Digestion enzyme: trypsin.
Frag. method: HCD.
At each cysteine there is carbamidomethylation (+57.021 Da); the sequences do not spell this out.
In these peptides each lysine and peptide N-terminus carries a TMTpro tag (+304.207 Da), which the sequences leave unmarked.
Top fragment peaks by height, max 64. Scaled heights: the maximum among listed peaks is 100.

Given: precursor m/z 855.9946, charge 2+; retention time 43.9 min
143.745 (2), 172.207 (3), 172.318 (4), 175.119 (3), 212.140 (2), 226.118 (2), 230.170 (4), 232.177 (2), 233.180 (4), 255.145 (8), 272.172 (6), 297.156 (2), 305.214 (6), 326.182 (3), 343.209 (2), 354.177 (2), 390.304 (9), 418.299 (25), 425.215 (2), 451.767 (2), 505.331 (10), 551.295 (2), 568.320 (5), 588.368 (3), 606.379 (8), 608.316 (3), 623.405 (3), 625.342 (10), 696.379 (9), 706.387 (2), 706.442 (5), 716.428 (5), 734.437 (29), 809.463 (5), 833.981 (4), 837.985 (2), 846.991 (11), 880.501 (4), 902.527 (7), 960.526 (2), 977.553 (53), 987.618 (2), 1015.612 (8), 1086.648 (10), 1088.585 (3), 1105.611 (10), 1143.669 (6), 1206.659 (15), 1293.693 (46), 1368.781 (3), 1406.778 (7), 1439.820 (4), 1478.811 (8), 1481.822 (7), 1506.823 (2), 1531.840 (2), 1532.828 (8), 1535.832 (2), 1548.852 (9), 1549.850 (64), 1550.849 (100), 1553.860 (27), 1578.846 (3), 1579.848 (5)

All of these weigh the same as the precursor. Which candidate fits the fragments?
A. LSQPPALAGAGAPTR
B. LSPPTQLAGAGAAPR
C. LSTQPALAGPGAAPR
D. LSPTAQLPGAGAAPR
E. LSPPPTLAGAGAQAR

C

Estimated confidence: secure, 99%
Matched peaks: 175.119 is y1, 226.118 is internal-QP, 255.145 is y2-NH3, 272.172 is y2, 297.156 is internal-QPA, 305.214 is whole tag, 326.182 is y3-NH3, 343.209 is y3, 390.304 is a1, 418.299 is b1, 505.331 is b2, 551.295 is y6-NH3, 568.320 is y6, 588.368 is b3-H2O, 606.379 is b3, 608.316 is y7-NH3, 625.342 is y7, 696.379 is y8, 706.442 is a4, 716.428 is b4-H2O, 734.437 is b4, 809.463 is y9, 846.991 is prec-H2O(2+), 880.501 is y10, 902.527 is b6, 960.526 is y11-NH3, 977.553 is y11, 987.618 is a7, 1015.612 is b7, 1086.648 is b8, 1088.585 is y12-NH3, 1105.611 is y12, 1143.669 is b9, 1206.659 is y13, 1293.693 is y14, 1368.781 is b12, 1439.820 is b13